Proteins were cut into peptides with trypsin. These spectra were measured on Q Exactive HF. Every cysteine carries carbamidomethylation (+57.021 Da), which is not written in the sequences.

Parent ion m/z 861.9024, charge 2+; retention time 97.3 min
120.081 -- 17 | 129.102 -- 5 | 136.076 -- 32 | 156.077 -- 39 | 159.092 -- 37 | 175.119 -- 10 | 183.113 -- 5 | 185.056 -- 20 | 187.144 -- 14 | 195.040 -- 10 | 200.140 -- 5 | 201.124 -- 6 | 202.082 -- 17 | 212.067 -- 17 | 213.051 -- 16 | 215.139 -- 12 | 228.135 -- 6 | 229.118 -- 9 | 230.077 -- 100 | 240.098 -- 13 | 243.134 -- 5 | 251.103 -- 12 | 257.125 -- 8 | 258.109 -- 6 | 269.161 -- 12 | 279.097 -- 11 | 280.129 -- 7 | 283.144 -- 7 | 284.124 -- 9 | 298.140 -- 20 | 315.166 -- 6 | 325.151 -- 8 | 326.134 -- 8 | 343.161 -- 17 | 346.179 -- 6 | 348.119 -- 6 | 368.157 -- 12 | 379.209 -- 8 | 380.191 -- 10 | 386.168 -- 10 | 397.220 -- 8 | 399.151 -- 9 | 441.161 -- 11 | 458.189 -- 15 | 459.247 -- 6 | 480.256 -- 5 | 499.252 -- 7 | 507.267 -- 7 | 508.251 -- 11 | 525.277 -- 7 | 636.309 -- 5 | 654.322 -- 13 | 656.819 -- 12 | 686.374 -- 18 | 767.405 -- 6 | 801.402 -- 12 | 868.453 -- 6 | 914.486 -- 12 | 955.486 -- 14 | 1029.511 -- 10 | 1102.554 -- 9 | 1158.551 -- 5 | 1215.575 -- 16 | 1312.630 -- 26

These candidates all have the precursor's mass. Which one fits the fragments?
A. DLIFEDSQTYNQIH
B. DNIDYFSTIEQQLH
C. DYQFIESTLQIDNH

Answer: B

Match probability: 0.99
Peaks accounted for: 120.081 Imm-F | 136.076 Imm-Y | 156.077 y1 | 187.144 int TI-CO | 200.140 int NI-CO | 201.124 int ID-CO | 202.082 a2 | 212.067 b2-H2O | 213.051 b2-NH3 | 215.139 int TI | 228.135 int NI | 229.118 int ID | 230.077 b2 | 240.098 int EQ-H2O | 243.134 int IE | 251.103 int DY-CO | 257.125 int QQ | 258.109 int EQ | 269.161 y2 | 279.097 int DY | 315.166 a3 | 325.151 b3-H2O | 326.134 b3-NH3 | 343.161 b3 | 368.157 int EQQ-H2O | 379.209 y3-H2O | 380.191 y3-NH3 | 386.168 int EQQ | 397.220 y3 | 441.161 b4-NH3 | 458.189 b4 | 499.252 int IEQQ | 507.267 y4-H2O | 508.251 y4-NH3 | 525.277 y4 | 636.309 y5-H2O | 654.322 y5 | 767.405 y6 | 868.453 y7 | 955.486 y8 | 1102.554 y9